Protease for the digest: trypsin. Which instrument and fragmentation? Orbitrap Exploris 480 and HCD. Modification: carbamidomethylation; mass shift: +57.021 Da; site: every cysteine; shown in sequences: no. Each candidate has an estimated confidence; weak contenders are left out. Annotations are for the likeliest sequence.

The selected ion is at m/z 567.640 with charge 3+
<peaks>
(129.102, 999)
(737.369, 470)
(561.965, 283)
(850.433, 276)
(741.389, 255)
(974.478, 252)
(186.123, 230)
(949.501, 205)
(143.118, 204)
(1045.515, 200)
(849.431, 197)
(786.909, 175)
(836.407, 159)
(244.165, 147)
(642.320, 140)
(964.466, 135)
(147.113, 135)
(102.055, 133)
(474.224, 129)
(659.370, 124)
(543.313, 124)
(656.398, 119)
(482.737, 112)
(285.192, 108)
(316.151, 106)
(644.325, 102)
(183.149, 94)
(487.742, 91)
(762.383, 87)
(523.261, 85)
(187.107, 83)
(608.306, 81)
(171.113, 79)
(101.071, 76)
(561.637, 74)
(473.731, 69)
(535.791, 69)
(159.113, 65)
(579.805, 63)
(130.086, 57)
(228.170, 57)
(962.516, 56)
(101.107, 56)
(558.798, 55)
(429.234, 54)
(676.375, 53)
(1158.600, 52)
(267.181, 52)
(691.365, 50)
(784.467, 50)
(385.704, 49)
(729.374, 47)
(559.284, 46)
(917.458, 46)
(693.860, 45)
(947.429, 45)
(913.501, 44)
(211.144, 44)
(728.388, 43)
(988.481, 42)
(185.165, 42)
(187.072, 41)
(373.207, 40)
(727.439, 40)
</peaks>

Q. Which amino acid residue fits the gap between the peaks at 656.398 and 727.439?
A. Between the peaks lies a gap of 71.041, matching alanine (A), for which the residue mass is 71.037.

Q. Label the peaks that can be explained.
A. 129.102 (y1-H2O) | 737.369 (y14++) | 561.965 (precursor-NH3+++) | 974.478 (y9) | 1045.515 (y10) | 786.909 (y15++) | 244.165 (y2) | 147.113 (y1) | 102.055 (imm(E)) | 659.370 (y6) | 543.313 (b5) | 656.398 (b6) | 316.151 (int. SVE) | 644.325 (y12++) | 487.742 (y9++) | 523.261 (y10++) | 561.637 (precursor-H2O+++) | 579.805 (y11++) | 130.086 (y1-NH3) | 228.170 (b2) | 101.107 (a1) | 429.234 (int. SVEI) | 1158.600 (y11) | 385.704 (y7-H2O++) | 729.374 (b14++) | 917.458 (y8) | 693.860 (y13++) | 913.501 (b9) | 211.144 (b2-NH3) | 727.439 (b7)

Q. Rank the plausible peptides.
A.
1. KVSVEIAGEEGKETPK | very strong, 99%
Further peaks fit a co-eluting peptide: GKVIEGMSVSK (2+, m/z 567.81): 186.123 (b2) | 285.192 (b3) | 608.306 (y6) | 850.433 (y8) | 949.501 (y9)